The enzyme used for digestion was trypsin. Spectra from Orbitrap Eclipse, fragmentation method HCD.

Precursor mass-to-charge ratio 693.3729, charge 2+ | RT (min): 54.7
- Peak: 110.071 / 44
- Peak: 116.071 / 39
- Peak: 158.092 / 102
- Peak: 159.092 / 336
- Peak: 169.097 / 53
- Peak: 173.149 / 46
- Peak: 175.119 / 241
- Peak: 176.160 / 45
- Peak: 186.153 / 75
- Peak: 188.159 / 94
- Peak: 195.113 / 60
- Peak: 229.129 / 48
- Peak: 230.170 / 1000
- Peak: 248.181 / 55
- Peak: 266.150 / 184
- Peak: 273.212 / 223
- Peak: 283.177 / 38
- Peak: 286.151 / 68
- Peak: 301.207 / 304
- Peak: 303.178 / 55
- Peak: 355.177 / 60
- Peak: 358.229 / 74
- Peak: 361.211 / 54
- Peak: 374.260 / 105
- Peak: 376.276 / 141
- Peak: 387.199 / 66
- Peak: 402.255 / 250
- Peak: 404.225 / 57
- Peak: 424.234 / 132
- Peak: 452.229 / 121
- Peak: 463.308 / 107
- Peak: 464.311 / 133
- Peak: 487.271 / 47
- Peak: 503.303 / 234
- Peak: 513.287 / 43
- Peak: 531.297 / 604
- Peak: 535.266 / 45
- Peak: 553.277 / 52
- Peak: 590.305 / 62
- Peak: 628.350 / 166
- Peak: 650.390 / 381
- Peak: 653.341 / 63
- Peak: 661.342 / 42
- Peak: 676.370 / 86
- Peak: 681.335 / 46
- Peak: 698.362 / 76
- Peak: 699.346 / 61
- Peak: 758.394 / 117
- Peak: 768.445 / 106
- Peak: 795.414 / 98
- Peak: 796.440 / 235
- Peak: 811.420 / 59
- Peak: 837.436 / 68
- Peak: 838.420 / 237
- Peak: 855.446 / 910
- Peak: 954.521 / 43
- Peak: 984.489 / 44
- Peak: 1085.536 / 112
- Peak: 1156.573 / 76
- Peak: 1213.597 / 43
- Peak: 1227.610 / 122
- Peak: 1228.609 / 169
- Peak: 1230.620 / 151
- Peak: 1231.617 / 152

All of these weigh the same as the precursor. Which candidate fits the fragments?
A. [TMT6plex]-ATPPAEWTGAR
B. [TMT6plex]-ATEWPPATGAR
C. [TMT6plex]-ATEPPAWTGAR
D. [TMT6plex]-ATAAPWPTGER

It's C: [TMT6plex]-ATEPPAWTGAR. A count of matched b and y ions gives 9 for A, 9 for B, 14 for C and 5 for D.

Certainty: almost certain
Assignments: 158.092 [y1-NH3]; 159.092 [imm. W]; 169.097 [int PA]; 175.119 [y1]; 195.113 [int PP]; 229.129 [y2-NH3]; 230.170 [intact tag]; 266.150 [int PPA]; 273.212 [a1]; 286.151 [y3-NH3]; 301.207 [b1]; 303.178 [y3]; 355.177 [int PAW]; 374.260 [a2]; 387.199 [y4-NH3]; 402.255 [b2]; 404.225 [y4]; 452.229 [int PPAW]; 503.303 [a3]; 513.287 [b3-H2O]; 531.297 [b3]; 553.277 [int PPAWT]; 590.305 [y5]; 628.350 [b4]; 661.342 [y6]; 758.394 [y7]; 768.445 [a6]; 796.440 [b6]; 837.436 [y8-H2O]; 838.420 [y8-NH3]; 855.446 [y8]; 984.489 [y9]; 1085.536 [y10]